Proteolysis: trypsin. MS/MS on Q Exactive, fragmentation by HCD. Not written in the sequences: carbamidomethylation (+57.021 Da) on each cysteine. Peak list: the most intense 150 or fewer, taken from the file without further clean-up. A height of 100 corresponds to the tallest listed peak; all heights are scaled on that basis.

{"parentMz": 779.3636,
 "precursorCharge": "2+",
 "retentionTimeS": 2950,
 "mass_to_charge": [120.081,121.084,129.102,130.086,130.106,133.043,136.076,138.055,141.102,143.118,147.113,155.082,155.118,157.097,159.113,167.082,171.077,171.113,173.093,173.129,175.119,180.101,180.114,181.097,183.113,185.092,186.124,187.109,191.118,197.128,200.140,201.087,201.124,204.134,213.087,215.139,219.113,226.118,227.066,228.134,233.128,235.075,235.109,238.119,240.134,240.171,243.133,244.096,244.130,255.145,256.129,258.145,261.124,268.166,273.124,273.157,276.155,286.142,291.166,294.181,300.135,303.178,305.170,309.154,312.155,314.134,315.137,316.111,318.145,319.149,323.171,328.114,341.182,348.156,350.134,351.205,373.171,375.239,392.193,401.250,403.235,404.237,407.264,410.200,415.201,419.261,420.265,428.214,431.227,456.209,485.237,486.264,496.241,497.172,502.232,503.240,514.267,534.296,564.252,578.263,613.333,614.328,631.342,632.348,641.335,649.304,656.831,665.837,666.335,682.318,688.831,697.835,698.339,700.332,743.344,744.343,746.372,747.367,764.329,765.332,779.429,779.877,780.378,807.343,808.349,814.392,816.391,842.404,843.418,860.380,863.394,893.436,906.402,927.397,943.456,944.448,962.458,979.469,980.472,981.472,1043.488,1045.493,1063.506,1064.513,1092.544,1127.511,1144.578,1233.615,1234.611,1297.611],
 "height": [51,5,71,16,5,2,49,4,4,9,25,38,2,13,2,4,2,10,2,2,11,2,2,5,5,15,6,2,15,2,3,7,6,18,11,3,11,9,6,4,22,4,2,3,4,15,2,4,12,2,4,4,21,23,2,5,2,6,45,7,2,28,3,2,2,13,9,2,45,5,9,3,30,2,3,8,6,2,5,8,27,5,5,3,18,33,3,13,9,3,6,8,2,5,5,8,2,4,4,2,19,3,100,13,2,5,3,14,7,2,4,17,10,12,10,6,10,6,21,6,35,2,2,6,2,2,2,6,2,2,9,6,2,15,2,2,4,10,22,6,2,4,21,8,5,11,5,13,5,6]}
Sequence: YPGIM[+15.9949]SFDPDKSGK
Match probability: 90%
Elemental formula: C69H104N16O23S
Calculated mass: 1556.7181 Da
Mass error: -3.5 ppm
Share of listed intensity explained: 69%
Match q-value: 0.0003
Precursor neutral mass: 1556.713 Da
Order taken from the database: P9-D10
Interpreted peaks: 120.081 (Imm-F) | 121.084 (Imm-F iso1) | 129.102 (y1-H2O) | 130.086 (y1-NH3) | 130.106 (y1-H2O iso1) | 136.076 (Imm-Y) | 143.118 (internal-GI-CO) | 147.113 (y1) | 155.082 (internal-PG) | 171.113 (internal-GI) | 185.092 (internal-DP-CO) | 186.124 (y2-H2O) | 187.109 (y2-NH3) | 204.134 (y2) | 213.087 (internal-DP) | 233.128 (a2) | 235.075 (internal-M[+15.9949]S) | 235.109 (internal-SF) | 244.130 (internal-DK) | 261.124 (b2) | 268.166 (internal-PGI) | 273.157 (y3-H2O) | 291.166 (y3) | 300.135 (b3-H2O) | 318.145 (b3) | 319.149 (b3 iso1) | 328.114 (internal-DPD) | 341.182 (internal-PDK) | 350.134 (internal-SFD) | 401.250 (y4-H2O) | 403.235 (a4) | 404.237 (a4 iso1) | 415.201 (internal-PGIM[+15.9949]) | 419.261 (y4) | 420.265 (y4 iso1) | 428.214 (internal-PDKS) | 431.227 (b4) | 456.209 (internal-DPDK) | 485.237 (internal-PDKSG) | 497.172 (internal-M[+15.9949]SFD) | 502.232 (internal-PGIM[+15.9949]S) | 514.267 (b5-CH4SO) | 564.252 (y10++) | 578.263 (b5) | 613.333 (y6-H2O) | 631.342 (y6) | 632.348 (y6 iso1) | 649.304 (y12++) | 665.837 (y13-CH4SO++) | 666.335 (y13-CH4SO++ iso1) | 688.831 (y13-H2O++) | 697.835 (y13++) | 698.339 (y13++ iso1) | 746.372 (y7) | 747.367 (parent-CH4SO++) | 863.394 (b8-CH4SO) | 893.436 (y8) | 927.397 (b8) | 962.458 (y9-H2O) | 980.472 (y9) | 981.472 (y9 iso1) | 1063.506 (y10-CH4SO) | 1064.513 (y10-CH4SO iso1) | 1127.511 (y10) | 1233.615 (y12-CH4SO) | 1234.611 (y12-CH4SO iso1) | 1297.611 (y12)